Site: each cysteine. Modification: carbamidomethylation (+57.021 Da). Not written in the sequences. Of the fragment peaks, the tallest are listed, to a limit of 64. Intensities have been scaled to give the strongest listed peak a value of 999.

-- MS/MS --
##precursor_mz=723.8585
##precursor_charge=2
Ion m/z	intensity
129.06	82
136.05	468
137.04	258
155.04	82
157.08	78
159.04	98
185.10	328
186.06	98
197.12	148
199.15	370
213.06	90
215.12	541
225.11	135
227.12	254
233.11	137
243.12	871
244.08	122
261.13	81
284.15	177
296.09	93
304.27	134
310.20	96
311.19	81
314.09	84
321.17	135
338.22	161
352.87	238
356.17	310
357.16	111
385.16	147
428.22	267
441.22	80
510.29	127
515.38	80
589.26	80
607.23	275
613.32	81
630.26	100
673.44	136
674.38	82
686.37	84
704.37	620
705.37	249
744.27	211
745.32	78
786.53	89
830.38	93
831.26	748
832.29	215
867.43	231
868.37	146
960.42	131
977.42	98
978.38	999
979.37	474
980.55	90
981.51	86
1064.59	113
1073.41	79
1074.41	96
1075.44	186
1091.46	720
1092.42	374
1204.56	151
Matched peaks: 185.10 (y1 +R[+10.0083]); 314.09 (y2 +E); 428.22 (y3 +N); 630.26 (y5 +SD); 744.27 (y6 +N); 831.26 (y7 +S); 978.38 (y8 +F); 1091.46 (y9 +L); 1204.56 (y10 +I); 243.12 (b2 +EL); 356.17 (b3 +I); 296.09 (y2-H2O); 960.42 (y8-H2O); 1073.41 (y9-H2O); 1074.41 (y9-NH3); 225.11 (b2-H2O); 338.22 (b3-H2O); 215.12 (a2); 441.22 (a4); 745.32 (y6 iso1); 832.29 (y7 iso1); 979.37 (y8 iso1); 1092.42 (y9 iso1)
Top candidate: ELILFSNSDNER[+10.0083] [high]
Elemental formula: C55[13C]6H97N13[15N]4O23 | Theoretical neutral mass: 1445.7026 Da | Cleavages seen: 9 of 11 | Precursor neutral mass: 1445.702 Da

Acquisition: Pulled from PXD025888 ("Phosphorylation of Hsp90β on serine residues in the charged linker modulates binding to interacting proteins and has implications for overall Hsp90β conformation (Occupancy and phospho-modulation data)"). Sample species: Homo sapiens. Instrument for these spectra: Orbitrap Fusion. Low-resolution MS/MS; allow 0.5 m/z on fragment masses.